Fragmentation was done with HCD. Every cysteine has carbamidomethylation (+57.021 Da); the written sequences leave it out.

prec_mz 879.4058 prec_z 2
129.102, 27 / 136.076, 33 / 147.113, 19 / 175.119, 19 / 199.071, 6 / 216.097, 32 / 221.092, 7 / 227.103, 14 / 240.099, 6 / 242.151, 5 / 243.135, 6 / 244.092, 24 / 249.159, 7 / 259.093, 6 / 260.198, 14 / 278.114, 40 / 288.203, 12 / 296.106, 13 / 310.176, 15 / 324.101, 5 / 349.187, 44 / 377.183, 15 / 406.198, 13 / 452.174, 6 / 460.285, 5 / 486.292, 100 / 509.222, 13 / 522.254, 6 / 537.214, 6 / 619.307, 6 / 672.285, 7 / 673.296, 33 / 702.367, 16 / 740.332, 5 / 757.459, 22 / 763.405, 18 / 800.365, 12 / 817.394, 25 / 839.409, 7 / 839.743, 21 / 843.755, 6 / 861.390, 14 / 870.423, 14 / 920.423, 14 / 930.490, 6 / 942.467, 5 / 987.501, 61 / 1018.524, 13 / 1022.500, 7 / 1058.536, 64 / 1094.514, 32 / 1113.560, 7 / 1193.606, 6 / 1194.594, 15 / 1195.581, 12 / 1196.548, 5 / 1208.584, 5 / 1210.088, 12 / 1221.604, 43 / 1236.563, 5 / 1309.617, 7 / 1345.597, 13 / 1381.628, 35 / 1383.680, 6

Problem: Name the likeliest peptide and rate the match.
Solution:
  YGGVCYAGIDTDPELK, secure, 99%

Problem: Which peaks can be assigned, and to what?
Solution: y1+ at 147.11, y2+ at 260.20, y4+ at 486.29, y6+ at 702.37, y7+ at 817.39, y9+ at 987.50, y10+ at 1058.54, y11+ at 1221.60, y12+ at 1381.63, b2+ at 221.09, b3+ at 278.11, b4+ at 377.18, b5+ at 537.21, y1-H2O+ at 129.10, y7-NH3+ at 800.37, a4+ at 349.19, a5+ at 509.22, internal-PE at 227.10, internal-AGI at 242.15, internal-EL at 243.14, internal-CY-CO at 296.11, internal-CY at 324.10, imm. Y at 136.08